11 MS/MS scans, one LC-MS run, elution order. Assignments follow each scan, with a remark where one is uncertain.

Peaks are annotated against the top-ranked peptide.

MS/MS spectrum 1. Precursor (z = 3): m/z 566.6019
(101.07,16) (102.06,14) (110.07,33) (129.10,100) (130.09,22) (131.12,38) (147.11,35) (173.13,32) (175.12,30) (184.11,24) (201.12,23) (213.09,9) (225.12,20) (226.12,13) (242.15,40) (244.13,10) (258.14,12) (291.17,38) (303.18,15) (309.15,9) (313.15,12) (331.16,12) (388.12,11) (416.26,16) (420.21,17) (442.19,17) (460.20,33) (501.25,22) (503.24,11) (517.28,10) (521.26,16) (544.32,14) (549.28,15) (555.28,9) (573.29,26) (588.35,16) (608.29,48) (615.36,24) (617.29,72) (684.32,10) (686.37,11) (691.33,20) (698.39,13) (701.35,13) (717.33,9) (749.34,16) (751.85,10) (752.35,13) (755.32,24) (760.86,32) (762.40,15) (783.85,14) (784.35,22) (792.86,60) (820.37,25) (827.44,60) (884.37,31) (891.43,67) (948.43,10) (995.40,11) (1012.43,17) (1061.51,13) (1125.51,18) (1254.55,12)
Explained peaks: 101.07: imm. Q, 102.06: imm. E, 129.10: y1-H2O+, 130.09: y1-NH3+, 147.11: y1+, 173.13: a2+, 201.12: b2+, 291.17: y3+, 313.15: int. SDK-H2O, 331.16: int. SDK, 420.21: y4+, 460.20: int. SDKE, 503.24: y5-H2O+, 521.26: y5+, 555.28: b5-H2O+, 573.29: b5+, 608.29: y6+, 686.37: b6+, 691.33: y7-CH4SO+, 749.34: y13++, 755.32: y7+, 760.86: y14-CH4SO++, 783.85: y14-H2O++, 784.35: y14-NH3++, 792.86: y14++, 820.37: y8-CH4SO+, 884.37: y8+, 948.43: y9-CH4SO+, 995.40: y9-NH3+, 1012.43: y9+, 1061.51: y10-CH4SO+, 1125.51: y10+, 1254.55: y11+
Best candidate: ISDKELQEM(ox)STEGSK, firm, 99%

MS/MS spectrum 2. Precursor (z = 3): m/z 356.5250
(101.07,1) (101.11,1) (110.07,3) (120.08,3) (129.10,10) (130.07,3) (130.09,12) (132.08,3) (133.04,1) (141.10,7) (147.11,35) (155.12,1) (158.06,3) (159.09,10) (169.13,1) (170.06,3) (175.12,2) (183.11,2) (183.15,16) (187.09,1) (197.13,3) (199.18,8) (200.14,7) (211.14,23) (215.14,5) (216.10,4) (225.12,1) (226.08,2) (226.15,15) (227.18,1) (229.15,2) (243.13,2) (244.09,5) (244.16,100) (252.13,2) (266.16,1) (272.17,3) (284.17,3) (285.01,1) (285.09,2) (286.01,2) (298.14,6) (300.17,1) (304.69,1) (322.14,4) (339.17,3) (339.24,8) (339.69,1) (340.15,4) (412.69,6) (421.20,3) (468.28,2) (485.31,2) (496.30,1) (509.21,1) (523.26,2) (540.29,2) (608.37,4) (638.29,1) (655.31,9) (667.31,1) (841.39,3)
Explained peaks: 101.07: imm. Q, 101.11: imm. K, 110.07: imm. H, 129.10: y1-H2O+, 130.09: y1-NH3+, 147.11: y1+, 159.09: imm. W, 199.18: a2+, 227.18: b2+, 266.16: y2-H2O+, 284.17: y2+, 412.69: y6-NH3++, 421.20: y6++, 509.21: int. DQQH, 523.26: y4-NH3+, 540.29: y4+, 638.29: y5-NH3+, 655.31: y5+, 841.39: y6+
Best candidate: LLWDQQHK, firm, 99%

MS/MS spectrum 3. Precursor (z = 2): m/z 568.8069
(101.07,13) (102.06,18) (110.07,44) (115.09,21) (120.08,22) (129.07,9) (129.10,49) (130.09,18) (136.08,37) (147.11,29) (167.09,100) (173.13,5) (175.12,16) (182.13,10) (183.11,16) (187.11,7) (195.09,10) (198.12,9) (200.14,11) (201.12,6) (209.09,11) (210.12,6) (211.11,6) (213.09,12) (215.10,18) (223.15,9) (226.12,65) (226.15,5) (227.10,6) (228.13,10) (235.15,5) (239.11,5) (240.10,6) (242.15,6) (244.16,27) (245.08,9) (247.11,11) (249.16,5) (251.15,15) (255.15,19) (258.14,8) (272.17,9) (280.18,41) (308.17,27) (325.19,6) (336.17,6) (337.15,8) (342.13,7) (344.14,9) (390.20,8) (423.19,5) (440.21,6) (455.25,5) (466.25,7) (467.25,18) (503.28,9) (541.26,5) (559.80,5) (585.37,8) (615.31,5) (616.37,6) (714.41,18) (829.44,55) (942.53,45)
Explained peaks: 102.06: imm. E, 110.07: imm. H, 167.09: a1+, 175.12: y1+, 228.13: y4-NH3++, 255.15: y2-NH3+, 272.17: y2+, 280.18: a2+, 308.17: b2+, 423.19: b3+, 559.80: parent-H2O++, 585.37: y5+, 714.41: y6+, 829.44: y7+, 942.53: y8+
Best candidate: H(cam)IDELSLPR, fair, 75% / (cam)-HIDELSLPR, speculative, 10%

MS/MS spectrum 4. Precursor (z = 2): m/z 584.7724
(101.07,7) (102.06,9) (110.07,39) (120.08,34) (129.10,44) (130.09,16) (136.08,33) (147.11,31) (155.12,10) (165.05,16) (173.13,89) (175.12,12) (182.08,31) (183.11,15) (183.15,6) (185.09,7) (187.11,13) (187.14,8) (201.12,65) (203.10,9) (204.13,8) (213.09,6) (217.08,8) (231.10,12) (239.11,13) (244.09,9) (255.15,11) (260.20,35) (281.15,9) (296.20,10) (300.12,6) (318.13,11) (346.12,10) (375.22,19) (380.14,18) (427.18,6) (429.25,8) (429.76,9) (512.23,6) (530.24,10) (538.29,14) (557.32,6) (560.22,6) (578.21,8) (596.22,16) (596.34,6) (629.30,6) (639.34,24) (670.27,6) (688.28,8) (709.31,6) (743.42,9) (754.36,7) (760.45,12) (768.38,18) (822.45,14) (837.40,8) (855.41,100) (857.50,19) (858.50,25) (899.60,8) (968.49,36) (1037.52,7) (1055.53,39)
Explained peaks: 101.07: imm. Q, 102.06: imm. E, 136.08: imm. Y, 182.08: y1+, 203.10: a2+, 213.09: b2-H2O+, 231.10: b2+, 281.15: y2+, 318.13: a3+, 346.12: b3+, 427.18: b4-H2O+, 560.22: b5+, 670.27: b6-H2O+, 688.28: b6+
Best candidate: TEDVDQVTVY, good, 90%

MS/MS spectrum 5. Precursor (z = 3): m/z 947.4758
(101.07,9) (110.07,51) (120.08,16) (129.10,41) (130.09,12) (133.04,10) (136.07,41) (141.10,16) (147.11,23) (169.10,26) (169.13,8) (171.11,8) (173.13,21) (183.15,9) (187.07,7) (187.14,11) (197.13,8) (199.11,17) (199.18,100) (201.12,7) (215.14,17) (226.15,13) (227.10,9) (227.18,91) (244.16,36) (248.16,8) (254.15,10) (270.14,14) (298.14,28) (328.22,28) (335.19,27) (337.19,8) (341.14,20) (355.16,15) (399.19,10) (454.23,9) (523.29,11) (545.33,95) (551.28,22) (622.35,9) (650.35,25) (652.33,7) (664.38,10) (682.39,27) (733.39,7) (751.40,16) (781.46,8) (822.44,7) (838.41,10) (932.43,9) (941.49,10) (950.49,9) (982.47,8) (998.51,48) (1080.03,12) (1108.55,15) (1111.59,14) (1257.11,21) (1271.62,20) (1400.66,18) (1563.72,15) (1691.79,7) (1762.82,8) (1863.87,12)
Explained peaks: 101.07: imm. Q, 110.07: imm. H, 129.10: y1-H2O+, 130.09: y1-NH3+, 133.04: imm. C(cam), 136.07: imm. Y, 141.10: int. PA-CO, 147.11: y1+, 169.10: int. PA, 169.13: int. PV-CO, 171.11: int. LG, 173.13: int. VT-CO, 187.07: int. EG, 187.14: int. IT-CO, 197.13: int. PV, 199.11: int. TP, 199.18: a2+, 201.12: int. VT, 215.14: int. IT, 227.18: b2+, 248.16: y2+, 254.15: int. GPV, 270.14: int. TPA, 298.14: int. PAE, 328.22: b3+, 335.19: y3+, 355.16: int. PAEG, 399.19: int. TPAE, 545.33: y5+, 551.28: int. PAEGPV, 781.46: y7+, 838.41: y23+++, 932.43: y16++, 941.49: y8+, 998.51: y9+, 1080.03: y19++, 1108.55: y20++, 1111.59: y10+, 1257.11: y23++, 1271.62: y11+, 1400.66: y12+, 1563.72: y13+, 1691.79: y14+, 1762.82: y15+, 1863.87: y16+
Best candidate: LITPAEGPVVTAQYEC(cam)LGC(cam)VHPISTK, firm, 99%

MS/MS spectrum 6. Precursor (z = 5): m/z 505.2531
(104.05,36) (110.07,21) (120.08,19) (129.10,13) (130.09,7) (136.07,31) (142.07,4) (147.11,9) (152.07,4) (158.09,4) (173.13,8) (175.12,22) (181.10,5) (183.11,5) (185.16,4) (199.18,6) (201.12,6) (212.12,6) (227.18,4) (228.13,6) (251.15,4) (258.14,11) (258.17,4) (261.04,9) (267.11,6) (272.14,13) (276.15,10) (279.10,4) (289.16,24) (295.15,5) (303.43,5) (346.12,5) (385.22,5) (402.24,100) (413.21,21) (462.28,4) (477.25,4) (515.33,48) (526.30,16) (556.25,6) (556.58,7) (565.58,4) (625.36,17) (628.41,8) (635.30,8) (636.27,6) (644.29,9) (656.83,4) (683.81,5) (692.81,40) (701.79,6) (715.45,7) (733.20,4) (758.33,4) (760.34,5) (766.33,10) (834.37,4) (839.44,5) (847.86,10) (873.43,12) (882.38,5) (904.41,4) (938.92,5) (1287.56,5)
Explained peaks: 104.05: imm. M, 136.07: imm. Y, 158.09: y1-NH3+, 173.13: int. LS-CO, 175.12: y1+, 183.11: int. LS-H2O, 199.18: int. LI-CO, 201.12: int. LS, 227.18: int. LI, 228.13: int. LN, 258.17: y4++, 272.14: y2-NH3+, 279.10: int. DY, 289.16: y2+, 346.12: int. ESE, 385.22: y3-NH3+, 402.24: y3+, 515.33: y4+, 565.58: b14+++, 628.41: y5+, 635.30: b11-H2O++, 644.29: b11++, 715.45: y6+, 766.33: b13++, 847.86: b14++, 904.41: b15++, 938.92: b16-H2O++, 1287.56: b11+
Best candidate: TKPESERMPC(cam)AEDYLSLILNR, good, 90%

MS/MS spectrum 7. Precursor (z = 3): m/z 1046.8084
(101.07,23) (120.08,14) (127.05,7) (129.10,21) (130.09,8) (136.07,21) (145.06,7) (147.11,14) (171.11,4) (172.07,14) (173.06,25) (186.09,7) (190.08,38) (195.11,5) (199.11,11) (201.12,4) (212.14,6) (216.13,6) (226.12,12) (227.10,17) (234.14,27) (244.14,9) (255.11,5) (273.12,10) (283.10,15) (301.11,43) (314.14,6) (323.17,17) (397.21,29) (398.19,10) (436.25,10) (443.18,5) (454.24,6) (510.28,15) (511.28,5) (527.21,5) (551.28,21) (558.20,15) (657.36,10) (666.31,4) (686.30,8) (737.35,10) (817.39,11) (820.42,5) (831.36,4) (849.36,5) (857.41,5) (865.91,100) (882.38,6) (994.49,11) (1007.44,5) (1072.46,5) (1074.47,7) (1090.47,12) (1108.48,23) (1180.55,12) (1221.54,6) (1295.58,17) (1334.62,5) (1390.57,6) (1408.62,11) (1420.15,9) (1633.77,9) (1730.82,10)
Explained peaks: 120.08: imm. F, 130.09: y1-NH3+, 136.07: imm. Y, 145.06: a2+, 186.09: int. GQ, 195.11: int. PP, 199.11: y3++, 226.12: int. QP, 227.10: int. PE, 234.14: y2+, 273.12: a3+, 283.10: b3-H2O+, 301.11: b3+, 314.14: int. PES, 323.17: int. PPQ, 397.21: y3+, 436.25: int. PPQL, 443.18: int. PESE, 527.21: b5+, 551.28: int. PPQLD, 558.20: int. PESED, 657.36: y5+, 686.30: int. PESEDK, 817.39: y14++, 820.42: y6+, 857.41: y15-NH3++, 865.91: y15++, 994.49: y8+, 1180.55: y10+, 1295.58: y11+, 1390.57: b13-H2O+, 1633.77: y14+, 1730.82: y15+
Best candidate: N(deam)GQPESEDKYGTTPPQLDADSSYFLYSK, fair, 65% / NGQ(deam)PESEDKYGTTPPQLDADSSYFLYSK, speculative, 25%

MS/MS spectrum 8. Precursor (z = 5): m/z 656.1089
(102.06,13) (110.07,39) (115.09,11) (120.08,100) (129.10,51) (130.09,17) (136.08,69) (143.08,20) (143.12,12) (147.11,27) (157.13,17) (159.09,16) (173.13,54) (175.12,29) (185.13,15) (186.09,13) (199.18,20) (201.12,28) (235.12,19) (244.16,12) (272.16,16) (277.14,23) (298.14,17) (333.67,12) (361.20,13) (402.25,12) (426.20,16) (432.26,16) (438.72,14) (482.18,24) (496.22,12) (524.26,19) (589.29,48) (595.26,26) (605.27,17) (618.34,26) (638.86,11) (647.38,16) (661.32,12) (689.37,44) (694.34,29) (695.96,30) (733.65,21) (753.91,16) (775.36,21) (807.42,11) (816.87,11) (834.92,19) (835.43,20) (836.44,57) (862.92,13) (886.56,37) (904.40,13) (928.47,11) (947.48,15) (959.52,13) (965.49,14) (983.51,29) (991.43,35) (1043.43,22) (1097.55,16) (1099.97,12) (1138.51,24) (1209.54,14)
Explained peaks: 102.06: imm. E, 110.07: imm. H, 120.08: imm. F, 136.08: imm. Y, 157.13: int. AL-CO, 159.09: imm. W, 173.13: int. LS-CO, 175.12: y1+, 185.13: int. AL, 201.12: int. LS, 235.12: int. PH, 272.16: int. LSA, 298.14: b5++, 361.20: y2+, 438.72: b8-H2O++, 482.18: b4+, 496.22: y7++, 524.26: y3+, 595.26: b5+, 605.27: y9++, 661.32: y4+, 694.34: b6+, 695.96: y17+++, 733.65: y18+++, 775.36: y5+, 807.42: b7+, 904.40: y6+, 947.48: b9-H2O+, 965.49: b9+, 991.43: y7+, 1043.43: y17++, 1099.97: y18++, 1138.51: y8+, 1209.54: y9+
Best candidate: C(cam)SPHLVLSALLSDN(deam)HSATYAFSENHYWR, fair, 80%

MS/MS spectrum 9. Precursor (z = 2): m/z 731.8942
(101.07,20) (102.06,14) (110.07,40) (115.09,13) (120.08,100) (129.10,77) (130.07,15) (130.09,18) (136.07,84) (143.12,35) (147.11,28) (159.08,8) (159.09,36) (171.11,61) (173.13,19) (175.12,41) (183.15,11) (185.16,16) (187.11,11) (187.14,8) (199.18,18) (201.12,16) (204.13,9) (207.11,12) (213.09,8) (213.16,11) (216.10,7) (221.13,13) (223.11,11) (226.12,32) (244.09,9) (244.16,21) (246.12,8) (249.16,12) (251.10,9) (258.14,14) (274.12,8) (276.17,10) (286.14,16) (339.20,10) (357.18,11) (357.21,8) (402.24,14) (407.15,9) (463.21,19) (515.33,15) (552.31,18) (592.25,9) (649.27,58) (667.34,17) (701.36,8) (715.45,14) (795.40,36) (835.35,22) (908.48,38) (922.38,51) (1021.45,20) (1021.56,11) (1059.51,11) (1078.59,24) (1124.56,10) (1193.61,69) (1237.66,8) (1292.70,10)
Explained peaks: 101.07: imm. Q, 136.07: imm. Y, 143.12: a2+, 171.11: b2+, 175.12: y1+, 276.17: y2+, 286.14: int. AVN(deam), 357.18: int. LQD, 407.15: int. QDY, 552.31: y4+, 667.34: y5+, 795.40: y6+, 908.48: y7+, 1021.56: y8+, 1078.59: y9+, 1193.61: y10+
Best candidate: VAVN(deam)GLLQDYLTR, firm, 99%

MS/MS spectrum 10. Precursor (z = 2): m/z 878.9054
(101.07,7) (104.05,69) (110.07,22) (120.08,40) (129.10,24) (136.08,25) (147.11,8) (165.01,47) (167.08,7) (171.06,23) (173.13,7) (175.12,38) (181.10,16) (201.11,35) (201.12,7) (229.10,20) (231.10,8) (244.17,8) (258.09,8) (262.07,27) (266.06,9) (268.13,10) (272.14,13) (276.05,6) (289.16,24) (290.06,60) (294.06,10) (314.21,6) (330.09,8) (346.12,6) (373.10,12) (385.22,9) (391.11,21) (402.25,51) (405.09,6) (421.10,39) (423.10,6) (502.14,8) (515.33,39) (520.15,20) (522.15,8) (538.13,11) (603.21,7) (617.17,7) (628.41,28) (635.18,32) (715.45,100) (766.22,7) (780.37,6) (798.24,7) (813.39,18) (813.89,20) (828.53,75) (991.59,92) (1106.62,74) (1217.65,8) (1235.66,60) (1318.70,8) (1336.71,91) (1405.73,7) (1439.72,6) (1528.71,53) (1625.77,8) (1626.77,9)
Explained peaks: 104.05: imm. M, 136.08: imm. Y, 173.13: int. LS-CO, 175.12: y1+, 201.11: a2+, 201.12: int. LS, 229.10: b2+, 266.06: int. C(cys)A-CO, 272.14: y2-NH3+, 289.16: y2+, 294.06: int. C(cys)A, 314.21: int. LSL, 385.22: y3-NH3+, 391.11: int. PC(cys)A, 402.25: y3+, 405.09: int. C(cys)AE-H2O, 423.10: int. C(cys)AE, 515.33: y4+, 520.15: int. PC(cys)AE, 522.15: b4+, 538.13: int. C(cys)AED, 628.41: y5+, 635.18: int. PC(cys)AED, 715.45: y6+, 766.22: b6+, 798.24: int. PC(cys)AEDY, 813.39: y13++, 813.89: y13++ 13C, 828.53: y7+, 991.59: y8+, 1106.62: y9+, 1217.65: y10-H2O+, 1235.66: y10+, 1528.71: y12+, 1625.77: y13+, 1626.77: y13+ 13C
Best candidate: MPC(cys)AEDYLSLILNR, good, 90%

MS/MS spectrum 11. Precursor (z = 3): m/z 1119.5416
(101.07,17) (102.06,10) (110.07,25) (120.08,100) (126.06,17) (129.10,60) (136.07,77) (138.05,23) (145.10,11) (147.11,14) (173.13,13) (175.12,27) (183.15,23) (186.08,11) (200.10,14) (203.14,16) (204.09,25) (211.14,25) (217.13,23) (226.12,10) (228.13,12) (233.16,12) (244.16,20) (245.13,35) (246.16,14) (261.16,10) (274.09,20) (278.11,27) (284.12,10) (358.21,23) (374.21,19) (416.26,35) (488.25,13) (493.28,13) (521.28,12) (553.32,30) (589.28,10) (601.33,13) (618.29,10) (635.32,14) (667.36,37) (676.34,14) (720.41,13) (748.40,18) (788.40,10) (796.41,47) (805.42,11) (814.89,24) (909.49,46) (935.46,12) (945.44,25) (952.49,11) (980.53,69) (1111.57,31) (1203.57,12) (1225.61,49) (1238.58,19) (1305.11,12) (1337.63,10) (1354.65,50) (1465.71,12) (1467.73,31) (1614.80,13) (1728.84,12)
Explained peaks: 102.06: imm. E, 110.07: imm. H, 120.08: imm. F, 136.07: imm. Y, 175.12: y1+, 183.15: int. PL-CO, 211.14: int. PL, 217.13: a2+, 228.13: int. NL, 233.16: int. FL-CO, 245.13: b2+, 246.16: y2+, 261.16: int. FL, 278.11: int. YN, 358.21: b3+, 374.21: int. PLY, 416.26: y4+, 488.25: int. PLYN, 493.28: a4+, 521.28: b4+, 553.32: y5+, 601.33: int. PLYNL, 618.29: b5-NH3+, 635.32: b5+, 667.36: y6+, 720.41: a6+, 748.40: b6+, 788.40: b7-NH3+, 796.41: y7+, 805.42: b7+, 909.49: y8+, 935.46: b8-NH3+, 952.49: b8+, 980.53: y9+, 1111.57: y10+, 1225.61: y11+, 1238.58: b11+, 1305.11: y23++, 1337.63: y12-NH3+, 1354.65: y12+, 1465.71: b13+, 1467.73: y13+, 1614.80: y14+, 1728.84: y15+
Best candidate: FPLYNLGFGNN(deam)LNYNFLENMALENHGLAR, tentative, 50% / FPLYNLGFGN(deam)NLNYNFLENMALENHGLAR, tentative, 45%

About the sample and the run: Digestion protease: trypsin. The instrument was Q Exactive HF-X.